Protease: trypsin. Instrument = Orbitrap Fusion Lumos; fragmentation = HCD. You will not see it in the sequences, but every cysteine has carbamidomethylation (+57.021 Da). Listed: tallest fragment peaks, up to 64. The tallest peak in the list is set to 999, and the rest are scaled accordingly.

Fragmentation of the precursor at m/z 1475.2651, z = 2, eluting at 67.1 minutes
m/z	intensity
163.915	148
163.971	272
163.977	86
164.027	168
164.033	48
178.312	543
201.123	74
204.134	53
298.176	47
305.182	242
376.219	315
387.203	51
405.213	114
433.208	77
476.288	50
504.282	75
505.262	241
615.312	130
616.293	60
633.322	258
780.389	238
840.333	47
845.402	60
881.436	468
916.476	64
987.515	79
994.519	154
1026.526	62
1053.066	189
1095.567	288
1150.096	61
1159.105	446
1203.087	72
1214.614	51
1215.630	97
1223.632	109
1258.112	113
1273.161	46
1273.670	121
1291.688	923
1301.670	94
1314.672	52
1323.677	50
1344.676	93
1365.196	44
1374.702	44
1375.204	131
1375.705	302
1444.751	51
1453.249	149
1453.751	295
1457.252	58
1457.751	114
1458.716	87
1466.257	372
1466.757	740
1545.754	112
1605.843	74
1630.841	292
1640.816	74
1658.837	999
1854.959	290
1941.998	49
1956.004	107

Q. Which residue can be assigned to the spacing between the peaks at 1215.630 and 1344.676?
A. Measured gap 129.046 versus residue mass 129.043: a match to glutamate (E).

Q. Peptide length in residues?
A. Number of residues: 28.

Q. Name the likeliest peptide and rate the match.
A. TVFGVEPDLTREGGSIPVTLTFQEATGK
Chance of being right: 99%
Runners-up: none found

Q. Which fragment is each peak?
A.
201.123 → b2
204.134 → y2
298.176 → int(SIP)
305.182 → y3
376.219 → y4
387.203 → b4-H2O
405.213 → b4
433.208 → int(FGVE)
476.288 → a5
504.282 → b5
505.262 → y5
615.312 → b6-H2O
616.293 → y6-NH3
633.322 → b6
780.389 → y7
845.402 → b8
881.436 → y8
987.515 → y19-H2O 2+
994.519 → y9
1026.526 → b20-NH3 2+
1053.066 → y20 2+
1095.567 → y10
1150.096 → b22-H2O 2+
1159.105 → b22 2+
1214.614 → b23-NH3 2+
1215.630 → b11
1223.632 → y23 2+
1273.161 → y24 2+
1273.670 → y12-H2O
1291.688 → y12
1301.670 → y25 2+
1314.672 → b25-NH3 2+
1344.676 → b12
1365.196 → b26-NH3 2+
1375.204 → y26 2+
1375.705 → y26 2+ isotope
1458.716 → b14
1466.257 → parent-H2O 2+
1466.757 → parent-NH3 2+
1545.754 → b15
1605.843 → y16
1630.841 → a16
1640.816 → b16-H2O
1658.837 → b16
1854.959 → b18
1956.004 → b19

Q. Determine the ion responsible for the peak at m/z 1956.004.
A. m/z 1956.004 is identified as b19, representing the first 19 residues (TVFGVEPDLTREGGSIPVT), charge 1+.

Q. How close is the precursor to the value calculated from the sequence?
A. Error in ppm: +0.9 (calculated m/z 1475.2638).